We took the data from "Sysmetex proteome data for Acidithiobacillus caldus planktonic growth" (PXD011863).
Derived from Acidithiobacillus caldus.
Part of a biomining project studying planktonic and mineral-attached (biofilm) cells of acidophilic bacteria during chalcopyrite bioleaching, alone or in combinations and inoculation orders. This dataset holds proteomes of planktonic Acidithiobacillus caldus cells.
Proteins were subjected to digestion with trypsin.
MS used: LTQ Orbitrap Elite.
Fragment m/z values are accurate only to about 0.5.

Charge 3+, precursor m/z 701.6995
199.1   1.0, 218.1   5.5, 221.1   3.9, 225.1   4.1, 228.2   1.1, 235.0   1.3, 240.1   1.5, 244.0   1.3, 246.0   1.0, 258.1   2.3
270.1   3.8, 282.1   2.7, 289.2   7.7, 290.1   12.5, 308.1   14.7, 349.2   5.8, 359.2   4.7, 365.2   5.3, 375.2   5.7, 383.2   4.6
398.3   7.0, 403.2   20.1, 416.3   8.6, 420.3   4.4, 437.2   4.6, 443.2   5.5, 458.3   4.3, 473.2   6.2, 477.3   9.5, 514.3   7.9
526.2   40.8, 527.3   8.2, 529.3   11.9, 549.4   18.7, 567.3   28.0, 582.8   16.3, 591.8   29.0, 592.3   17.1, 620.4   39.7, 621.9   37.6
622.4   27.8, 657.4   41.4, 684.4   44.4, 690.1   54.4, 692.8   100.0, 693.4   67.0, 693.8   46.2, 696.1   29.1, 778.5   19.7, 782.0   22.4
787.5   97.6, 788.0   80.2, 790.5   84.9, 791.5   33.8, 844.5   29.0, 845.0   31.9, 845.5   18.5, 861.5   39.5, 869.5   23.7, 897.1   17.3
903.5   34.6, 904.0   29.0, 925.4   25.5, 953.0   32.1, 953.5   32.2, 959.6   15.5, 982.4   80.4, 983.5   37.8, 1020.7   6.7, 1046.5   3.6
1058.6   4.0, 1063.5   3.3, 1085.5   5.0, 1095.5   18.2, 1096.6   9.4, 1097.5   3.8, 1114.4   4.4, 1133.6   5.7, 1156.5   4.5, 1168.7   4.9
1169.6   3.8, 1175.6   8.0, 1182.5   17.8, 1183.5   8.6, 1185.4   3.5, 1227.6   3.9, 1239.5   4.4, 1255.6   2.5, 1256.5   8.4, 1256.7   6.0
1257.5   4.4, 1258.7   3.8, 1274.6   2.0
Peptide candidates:
1) AGSSLGISRVENAAGLAEAMAK - 0.99
Precursor error: -1.1 ppm
Matched intensity: 25%
Backbone bonds with an ion: 12 of 21
Neutral mass: 2102.077 Da
Annotation: y2 = 218.1 | y3 = 349.2 | b5-H2O = 398.3 | y4-NH3 = 403.2 | b5 = 416.3 | y4 = 420.3 | b6 = 473.2 | b11++ = 529.3 | y5 = 549.4 | y6 = 620.4 | b13++ = 621.9 | b14++ = 657.4 | precursor-H2O+++ = 696.1 | y8 = 790.5 | y8 13C = 791.5 | y17++ or y9-NH3 = 844.5 | y9 = 861.5 | y11 = 1046.5 | y12 = 1175.6 | y13 = 1274.6